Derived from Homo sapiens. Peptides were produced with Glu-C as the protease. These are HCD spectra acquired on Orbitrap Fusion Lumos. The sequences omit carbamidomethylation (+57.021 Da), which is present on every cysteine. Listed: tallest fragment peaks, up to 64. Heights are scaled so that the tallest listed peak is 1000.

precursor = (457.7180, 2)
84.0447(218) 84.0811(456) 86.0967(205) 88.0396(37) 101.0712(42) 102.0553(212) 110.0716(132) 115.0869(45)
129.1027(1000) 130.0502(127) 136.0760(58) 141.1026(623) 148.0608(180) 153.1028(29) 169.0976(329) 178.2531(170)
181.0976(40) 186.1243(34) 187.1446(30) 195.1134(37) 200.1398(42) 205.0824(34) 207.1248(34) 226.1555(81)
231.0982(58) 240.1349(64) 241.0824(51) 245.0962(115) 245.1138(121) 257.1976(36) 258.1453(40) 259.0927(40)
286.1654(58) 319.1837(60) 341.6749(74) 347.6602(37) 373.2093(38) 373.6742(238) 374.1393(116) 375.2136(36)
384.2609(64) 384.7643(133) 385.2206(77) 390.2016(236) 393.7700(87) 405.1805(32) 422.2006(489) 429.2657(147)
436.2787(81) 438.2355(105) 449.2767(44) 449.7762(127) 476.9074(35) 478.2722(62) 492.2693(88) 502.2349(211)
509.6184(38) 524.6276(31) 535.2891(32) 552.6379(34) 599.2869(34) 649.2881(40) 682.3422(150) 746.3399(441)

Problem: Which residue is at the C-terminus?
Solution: Glutamate (E)

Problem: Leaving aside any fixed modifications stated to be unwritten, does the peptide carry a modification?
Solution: Yes, specifically oxidation on M4.

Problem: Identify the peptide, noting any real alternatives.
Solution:
1) APPM[Oxidation]EKPE, 99%

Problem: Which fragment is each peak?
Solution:
y1	148.06
y2	245.11
y3	373.21
y5	649.29
y6	746.34
y6++	373.67
y7++	422.20
b2	169.10
y1-H2O	130.05
y6-CH4SO	682.34
y6-CH4SO++	341.67
y7-CH4SO++	390.20
a2	141.10
int(PM[Oxidation]E)	374.14
int(M[Oxidation]EK)	405.18
int(PM[Oxidation]EK)	502.23
int(PPM[Oxidation]EK)	599.29
imm E-H2O	84.04
imm K-NH3	84.08
imm E	102.06

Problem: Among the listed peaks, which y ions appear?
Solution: y1, y2, y3, y5, y6 and y7.

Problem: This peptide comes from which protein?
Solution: Small ribosomal subunit protein uS19 (RPS15, P62841), residues 67 to 74.